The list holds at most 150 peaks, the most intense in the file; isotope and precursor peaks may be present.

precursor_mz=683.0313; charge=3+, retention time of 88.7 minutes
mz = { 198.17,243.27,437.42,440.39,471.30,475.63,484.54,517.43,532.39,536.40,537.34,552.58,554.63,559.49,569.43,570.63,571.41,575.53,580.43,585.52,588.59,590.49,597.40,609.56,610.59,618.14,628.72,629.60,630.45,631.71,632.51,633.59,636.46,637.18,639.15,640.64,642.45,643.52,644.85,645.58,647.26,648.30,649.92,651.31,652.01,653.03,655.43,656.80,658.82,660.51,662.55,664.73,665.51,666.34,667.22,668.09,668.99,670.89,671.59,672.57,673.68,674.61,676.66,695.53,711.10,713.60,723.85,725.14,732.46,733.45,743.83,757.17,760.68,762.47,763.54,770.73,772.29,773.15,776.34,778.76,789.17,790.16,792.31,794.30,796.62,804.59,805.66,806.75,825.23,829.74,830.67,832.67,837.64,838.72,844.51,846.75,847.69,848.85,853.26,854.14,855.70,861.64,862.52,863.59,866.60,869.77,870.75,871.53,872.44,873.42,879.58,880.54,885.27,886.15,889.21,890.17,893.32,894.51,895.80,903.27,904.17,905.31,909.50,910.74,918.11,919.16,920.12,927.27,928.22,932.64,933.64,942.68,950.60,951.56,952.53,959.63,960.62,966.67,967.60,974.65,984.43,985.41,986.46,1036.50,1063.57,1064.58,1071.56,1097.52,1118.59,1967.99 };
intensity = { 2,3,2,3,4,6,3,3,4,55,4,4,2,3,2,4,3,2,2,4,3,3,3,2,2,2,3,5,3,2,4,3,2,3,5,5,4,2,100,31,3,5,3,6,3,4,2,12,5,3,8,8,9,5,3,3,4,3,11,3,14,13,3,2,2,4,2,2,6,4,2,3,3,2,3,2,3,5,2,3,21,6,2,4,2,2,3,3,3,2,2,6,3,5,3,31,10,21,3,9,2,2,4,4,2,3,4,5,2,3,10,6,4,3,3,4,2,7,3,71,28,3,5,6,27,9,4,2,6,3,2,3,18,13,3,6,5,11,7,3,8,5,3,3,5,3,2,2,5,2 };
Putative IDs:
* [+57.0215]-GKLDGNNDLIAFSQKLEK, 70%
* something else, 30%
Observed mass: 2046.072 Da
Identified fragments: 903.27 [y16^2] | 645.58 [y5] | 846.75 [y15^2] | 789.17 [y14^2] | 950.60 [y8] | 951.56 [y8 13C] | 966.67 [b9-18 or y17^2] | 879.58 [y7] | 984.43 [b9] | 880.54 [y7 13C] | 732.46 [y6] | 1063.57 [y9] | 985.41 [b9 13C] | 871.53 [b8] | 532.39 [y9^2] | 642.45 [b6] | 471.30 [b4] | 243.27 [b2] | 1064.58 [y9 13C] | 517.43 [y4] | 1097.52 [b10] | 872.44 [b8 13C]

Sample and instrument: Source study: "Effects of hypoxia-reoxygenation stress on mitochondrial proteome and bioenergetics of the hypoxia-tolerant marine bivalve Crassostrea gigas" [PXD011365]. The sample under study is from Magallana gigas. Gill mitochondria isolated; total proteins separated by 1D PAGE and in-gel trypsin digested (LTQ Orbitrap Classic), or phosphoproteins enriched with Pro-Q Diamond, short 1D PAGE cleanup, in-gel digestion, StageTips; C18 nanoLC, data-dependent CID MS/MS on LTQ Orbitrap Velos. Recorded for this sample: material: gill mitochondria; extract: phosphoprotein-enriched mitochondrial proteins. Proteolysis was carried out with trypsin. Peptide fragmentation: CID. Expect fragment mass errors of up to 0.5 m/z.